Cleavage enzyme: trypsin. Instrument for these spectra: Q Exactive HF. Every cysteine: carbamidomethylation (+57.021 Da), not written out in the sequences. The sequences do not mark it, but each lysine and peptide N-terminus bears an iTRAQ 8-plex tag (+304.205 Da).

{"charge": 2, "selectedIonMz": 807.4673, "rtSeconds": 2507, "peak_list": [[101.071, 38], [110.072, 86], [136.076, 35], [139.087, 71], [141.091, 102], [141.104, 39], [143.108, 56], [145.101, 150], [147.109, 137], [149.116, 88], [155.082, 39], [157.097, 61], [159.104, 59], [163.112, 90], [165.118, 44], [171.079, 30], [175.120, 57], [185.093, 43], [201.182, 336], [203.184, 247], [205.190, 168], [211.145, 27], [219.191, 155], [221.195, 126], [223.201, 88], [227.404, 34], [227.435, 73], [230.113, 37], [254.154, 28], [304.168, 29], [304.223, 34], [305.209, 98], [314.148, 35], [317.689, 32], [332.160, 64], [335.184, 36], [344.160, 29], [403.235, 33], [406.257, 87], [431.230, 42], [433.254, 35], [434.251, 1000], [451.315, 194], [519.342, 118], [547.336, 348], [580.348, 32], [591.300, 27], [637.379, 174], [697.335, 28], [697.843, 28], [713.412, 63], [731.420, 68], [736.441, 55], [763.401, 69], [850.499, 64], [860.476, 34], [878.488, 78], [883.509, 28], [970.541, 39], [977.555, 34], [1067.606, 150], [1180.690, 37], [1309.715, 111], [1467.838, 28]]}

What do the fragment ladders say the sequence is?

Precursor neutral mass is 1612.920 Da (m/z 807.4673, charge state 2+).

The y ladder begins at 19.018 (water plus a proton) and is read from the C-terminus:
y1 451.315: +432.297 = K(+304.21)
y2 580.348: +129.033 = E
y3 637.379: +57.031 = G
y4 736.441: +99.062 = V
y5 883.509: +147.068 = F
y6 970.541: +87.032 = S
y7 1067.606: +97.065 = P
y8 1180.690: +113.084 = L/I
End of the y ladder to MH+: 433.24 = E with the terminal +304.21

b ladder as read from the N-terminus, with a proton (1.007) as the base:
b1 434.251: +433.244 = E with the terminal +304.21
b2 547.336: +113.085 = L/I
b4 731.420: +184.084 = a gap, perhaps P + S
b5 878.488: +147.068 = F
b6 977.555: +99.067 = V
Last b ion to MH+ minus water: 618.36 = a gap, perhaps K(+304.21) + W

This spectrum was matched to ELPSFVGEK, which has a computed mass of 1612.929 Da. Telling L from I takes more than these masses.

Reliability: 99%
What each peak is: 157.097 -> internal VG; 185.093 -> internal PS; 211.145 -> internal LP; 305.209 -> cleaved tag; 314.148 -> internal PSF-18; 332.160 -> internal PSF; 406.257 -> a1; 431.230 -> internal PSFV; 433.254 -> y5-18(2+); 434.251 -> b1; 451.315 -> y1; 519.342 -> a2; 547.336 -> b2; 580.348 -> y2; 637.379 -> y3; 713.412 -> b4-18; 731.420 -> b4; 736.441 -> y4; 860.476 -> b5-18; 878.488 -> b5; 883.509 -> y5; 970.541 -> y6; 977.555 -> b6; 1067.606 -> y7; 1180.690 -> y8